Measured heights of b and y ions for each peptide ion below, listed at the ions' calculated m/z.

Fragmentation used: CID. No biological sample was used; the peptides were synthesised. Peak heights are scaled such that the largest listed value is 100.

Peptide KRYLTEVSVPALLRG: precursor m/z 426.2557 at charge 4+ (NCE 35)
<peaks>
143.1053 / 1 (b2++)
150.0938 / 1 (b3+++)
173.1159 / 1 (y3++)
187.7884 / 1 (b4+++)
229.6579 / 4 (y4++)
232.1404 / 1 (y2)
265.1765 / 1 (y5++)
281.1790 / 1 (b4++)
285.2033 / 1 (b2)
297.5080 / 1 (b7+++)
313.7029 / 85 (y6++)
326.5187 / 2 (b8+++)
345.2245 / 16 (y3)
359.5415 / 1 (b9+++)
363.2371 / 1 (y7++)
391.8924 / 16 (b10+++)
396.2242 / 2 (b6++)
406.7531 / 2 (y8++)
415.5714 / 8 (b11+++)
445.7584 / 2 (b7++)
453.2661 / 4 (b12+++)
456.2873 / 1 (y9++)
458.3085 / 17 (y4)
489.2744 / 10 (b8++)
520.8086 / 1 (y10++)
525.3069 / 2 (y14+++)
529.3456 / 18 (y5)
538.8086 / 100 (b9++)
561.3508 / 1 (b4)
571.3324 / 1 (y11++)
587.3350 / 1 (b10++)
622.8535 / 35 (b11++)
626.3984 / 7 (y6)
662.3984 / 1 (b5)
679.3956 / 2 (b12++)
709.4061 / 1 (y13++)
725.4669 / 1 (y7)
890.5094 / 1 (b7)
977.5414 / 1 (b8)
1076.6099 / 1 (b9)
</peaks>

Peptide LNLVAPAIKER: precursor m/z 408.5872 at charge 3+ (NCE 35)
<peaks>
175.1190 / 1 (y1)
216.6319 / 1 (y3++)
228.1343 / 22 (b2)
273.1739 / 1 (y4++)
304.1616 / 1 (y2)
308.6925 / 1 (y5++)
341.2183 / 9 (b3)
357.2189 / 7 (y6++)
392.7374 / 58 (y7++)
432.2565 / 1 (y3)
440.2867 / 2 (b4)
442.2716 / 56 (y8++)
460.8000 / 1 (b9++)
498.8137 / 100 (y9++)
511.3239 / 1 (b5)
525.3213 / 1 (b10++)
545.3406 / 1 (y4)
555.8351 / 11 (y10++)
608.3766 / 1 (b6)
616.3777 / 1 (y5)
679.4138 / 1 (b7)
713.4304 / 1 (y6)
784.4676 / 1 (y7)
792.4978 / 1 (b8)
883.5359 / 1 (y8)
920.5928 / 1 (b9)
</peaks>

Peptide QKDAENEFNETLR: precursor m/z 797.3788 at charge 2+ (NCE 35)
<peaks>
257.1608 / 1 (b2)
288.2030 / 4 (y2)
343.6588 / 1 (b6++)
372.1878 / 4 (b3)
389.2507 / 17 (y3)
390.2060 / 4 (y6++)
408.1801 / 2 (b7++)
443.2249 / 2 (b4)
481.7143 / 1 (b8++)
518.2933 / 12 (y4)
538.7358 / 3 (b9++)
572.2675 / 4 (b5)
576.2700 / 1 (y9++)
603.2571 / 1 (b10++)
611.7886 / 1 (y10++)
632.3362 / 24 (y5)
669.3021 / 8 (y11++)
686.3104 / 2 (b6)
710.3230 / 1 (b12++)
733.3495 / 19 (y12++)
779.4046 / 100 (y6)
815.3530 / 2 (b7)
908.4472 / 22 (y7)
962.4214 / 2 (b8)
1022.4902 / 54 (y8)
1076.4644 / 1 (b9)
1151.5327 / 20 (y9)
1205.5070 / 5 (b10)
1222.5698 / 25 (y10)
1306.5546 / 1 (b11)
1337.5968 / 39 (y11)
1419.6387 / 3 (b12)
1465.6918 / 1 (y12)
</peaks>

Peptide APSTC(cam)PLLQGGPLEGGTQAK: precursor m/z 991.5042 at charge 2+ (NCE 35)
<peaks>
357.1768 / 8 (b4)
447.2562 / 2 (y4)
479.2536 / 1 (y10++)
504.2776 / 3 (y5)
517.2075 / 13 (b5)
561.2991 / 22 (y6)
614.2603 / 2 (b6)
628.3357 / 1 (y13++)
690.3417 / 12 (y7)
727.3444 / 8 (b7)
733.4041 / 12 (y15++)
813.4194 / 16 (y16++)
840.4284 / 31 (b8)
863.9432 / 4 (y17++)
900.4785 / 34 (y9)
907.4593 / 5 (y18++)
957.5000 / 33 (y10)
968.4870 / 30 (b9)
1014.5214 / 68 (y11)
1025.5084 / 6 (b10)
1082.5299 / 7 (b11)
1142.5801 / 38 (y12)
1179.5826 / 2 (b12)
1255.6641 / 34 (y13)
1292.6667 / 6 (b13)
1368.7482 / 4 (y14)
1421.7094 / 20 (b14)
1465.8009 / 100 (y15)
1535.7522 / 1 (b16)
1625.8315 / 19 (y16)
1636.7999 / 1 (b17)
1726.8793 / 1 (y17)
1813.9113 / 4 (y18)
1835.8956 / 4 (b19)
</peaks>

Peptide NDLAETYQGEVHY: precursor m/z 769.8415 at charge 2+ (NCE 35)
<peaks>
230.0771 / 6 (b2)
319.1401 / 12 (y2)
343.1612 / 54 (b3)
414.1983 / 27 (b4)
418.2085 / 12 (y3)
543.2409 / 28 (b5)
547.2511 / 16 (y4)
563.2460 / 2 (y9++)
598.7646 / 2 (y10++)
604.2725 / 85 (y5)
644.2886 / 24 (b6)
655.3066 / 20 (y11++)
679.3046 / 40 (b12++)
712.8201 / 2 (y12++)
732.3311 / 37 (y6)
807.3519 / 19 (b7)
895.3945 / 71 (y7)
935.4105 / 36 (b8)
992.4319 / 14 (b9)
996.4421 / 100 (y8)
1121.4746 / 12 (b10)
1125.4847 / 90 (y9)
1196.5219 / 72 (y10)
1220.5430 / 14 (b11)
1309.6060 / 12 (y11)
1357.6019 / 1 (b12)
1424.6328 / 1 (y12)
</peaks>

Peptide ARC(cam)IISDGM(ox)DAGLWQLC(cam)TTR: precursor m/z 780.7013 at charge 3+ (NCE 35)
<peaks>
269.1261 / 3 (y4++)
276.1666 / 5 (y2)
325.6682 / 4 (y5++)
351.1918 / 5 (b6++)
377.2143 / 20 (y3)
388.1761 / 3 (b3)
408.7053 / 6 (b7++)
437.2160 / 11 (b8++)
482.7371 / 11 (y7++)
501.2602 / 5 (b4)
510.7337 / 5 (b9++)
537.2449 / 39 (y4)
539.2791 / 7 (y8++)
568.2472 / 17 (b10++)
603.3084 / 14 (y10++)
603.7657 / 14 (b11++)
614.3443 / 16 (b5)
632.2764 / 22 (b12++)
650.3290 / 65 (y5)
688.8185 / 100 (b13++)
701.3763 / 11 (b6)
734.3396 / 13 (y12++)
762.8503 / 62 (y13++)
816.4033 / 9 (b7)
820.3638 / 6 (y14++)
845.8875 / 37 (b15++)
863.8798 / 13 (y15++)
873.4247 / 44 (b8)
902.4294 / 42 (b16++)
920.4218 / 3 (y16++)
964.4669 / 45 (y7)
982.4448 / 27 (b17++)
1020.4601 / 10 (b9)
1056.9792 / 11 (y18++)
1077.5510 / 9 (y8)
1083.4924 / 16 (b19++)
1134.5724 / 24 (y9)
1135.4871 / 12 (b10)
1205.6095 / 4 (y10)
1206.5242 / 9 (b11)
1376.6296 / 10 (b13)
1524.6934 / 1 (y13)
1562.7090 / 1 (b14)
</peaks>

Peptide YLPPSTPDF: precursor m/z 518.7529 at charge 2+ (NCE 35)
<peaks>
166.0863 / 40 (y1)
277.1547 / 32 (b2)
281.1132 / 4 (y2)
374.2074 / 9 (b3)
378.1660 / 100 (y3)
471.2602 / 14 (b4)
479.2137 / 28 (y4)
558.2922 / 15 (b5)
566.2457 / 8 (y5)
659.3399 / 85 (b6)
663.2985 / 16 (y6)
756.3926 / 3 (b7)
760.3512 / 30 (y7)
871.4196 / 49 (b8)
873.4352 / 2 (y8)
</peaks>